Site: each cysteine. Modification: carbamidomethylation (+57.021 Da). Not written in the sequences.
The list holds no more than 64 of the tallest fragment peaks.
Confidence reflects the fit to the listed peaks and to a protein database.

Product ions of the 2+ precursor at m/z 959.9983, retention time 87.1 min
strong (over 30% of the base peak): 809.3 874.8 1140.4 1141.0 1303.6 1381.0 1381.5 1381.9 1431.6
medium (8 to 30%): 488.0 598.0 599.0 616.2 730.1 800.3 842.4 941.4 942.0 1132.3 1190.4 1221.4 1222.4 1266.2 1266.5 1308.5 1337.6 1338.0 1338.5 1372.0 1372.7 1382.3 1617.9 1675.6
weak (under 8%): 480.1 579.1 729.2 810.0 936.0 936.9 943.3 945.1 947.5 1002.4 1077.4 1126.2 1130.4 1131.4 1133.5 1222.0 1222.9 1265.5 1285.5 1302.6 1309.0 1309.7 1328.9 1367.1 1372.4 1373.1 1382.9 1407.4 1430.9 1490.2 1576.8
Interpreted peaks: {"488.0": "y4+", "599.0": "y5-NH3+", "616.2": "y5+", "729.2": "y6+", "800.3": "y14-H2O++", "809.3": "y14++", "842.4": "y7+", "874.8": "y15++", "1077.4": "b10+", "1190.4": "b11+", "1221.4": "y10+", "1285.5": "b12-H2O+", "1303.6": "b12+", "1308.5": "y11+", "1407.4": "y12+", "1431.6": "b13+", "1617.9": "y14+"}
Sequence: AVMPLVSDTYLIQPDEK, almost certain, 99%
PTMs: none; Chemical formula: C86H139N19O28S; Backbone bonds with an ion: 9 of 16; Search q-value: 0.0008; Order taken from the database: A1-V2, P4-L5, D8-Y10, P14-K17

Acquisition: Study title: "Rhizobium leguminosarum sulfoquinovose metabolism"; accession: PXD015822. This one is from Rhizobium cf. leguminosarum. Sample details: material: whole cell lysate; treatment: sulfoquinovose. Enzyme used for proteolysis: trypsin. The measurements used LTQ Orbitrap Elite as the mass spectrometer and CID for fragmentation. Low-resolution MS/MS; allow 0.5 m/z on fragment masses.